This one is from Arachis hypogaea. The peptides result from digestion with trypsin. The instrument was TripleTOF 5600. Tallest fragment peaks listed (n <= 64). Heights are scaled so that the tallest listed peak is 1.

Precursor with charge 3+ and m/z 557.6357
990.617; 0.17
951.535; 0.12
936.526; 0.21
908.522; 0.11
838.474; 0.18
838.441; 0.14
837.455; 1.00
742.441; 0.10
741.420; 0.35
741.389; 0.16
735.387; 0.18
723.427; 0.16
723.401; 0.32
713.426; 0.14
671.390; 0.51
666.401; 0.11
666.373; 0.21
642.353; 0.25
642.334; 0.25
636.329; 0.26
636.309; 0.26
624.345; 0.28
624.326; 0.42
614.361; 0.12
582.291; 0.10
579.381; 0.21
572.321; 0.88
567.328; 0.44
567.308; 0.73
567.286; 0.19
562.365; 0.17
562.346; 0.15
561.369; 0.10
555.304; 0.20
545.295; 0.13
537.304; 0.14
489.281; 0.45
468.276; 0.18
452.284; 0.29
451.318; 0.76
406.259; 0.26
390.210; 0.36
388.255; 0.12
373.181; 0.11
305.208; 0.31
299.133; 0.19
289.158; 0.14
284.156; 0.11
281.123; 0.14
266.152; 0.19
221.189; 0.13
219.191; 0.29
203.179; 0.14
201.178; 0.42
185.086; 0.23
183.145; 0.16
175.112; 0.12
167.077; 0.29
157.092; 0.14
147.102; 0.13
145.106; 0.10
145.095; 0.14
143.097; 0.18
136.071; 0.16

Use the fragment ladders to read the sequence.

Charge 3+ and m/z 557.6357 put the neutral mass of the precursor at 1669.885 Da.

y fragments, read from the C-terminus, starting with one water and one proton (19.018):
y? 289.158: +270.140 = tentatively N + R, order unknown
y? 390.210: +101.052 = T
y? 489.281: +99.071 = V
y? 636.309: +147.028 = M(+15.99)
y? 735.387: +99.078 = V
Taking the last y ion from MH+ leaves 935.51 = unidentified residues

b-ion ladder, read starting at the N-terminus, from a single proton (1.007):
b1 452.284: +451.277 = F with the terminal +304.21
b2 567.308: +115.024 = D
b3 666.373: +99.065 = V
b4 723.401: +57.028 = G
b5 837.455: +114.054 = N
b6 936.526: +99.071 = V

Partial sequence: [iTRAQ8plex]-FDVGNVVM[Oxidation]VT<gap 270.140>.

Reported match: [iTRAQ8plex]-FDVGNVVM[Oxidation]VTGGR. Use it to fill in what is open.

The gap of 270.140 is GGR, calculated 270.144.
Whole peptide: calculated 1669.876 Da, measured 1669.885.

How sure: secure
Matched peaks:
289.158	y3
373.181	y4-NH3
390.210	y4
452.284	b1
489.281	y5
567.308	b2
572.321	y6-CH4SO
636.309	y6
666.373	b3
671.390	y7-CH4SO
723.401	b4
735.387	y7
837.455	b5
908.522	a6
936.526	b6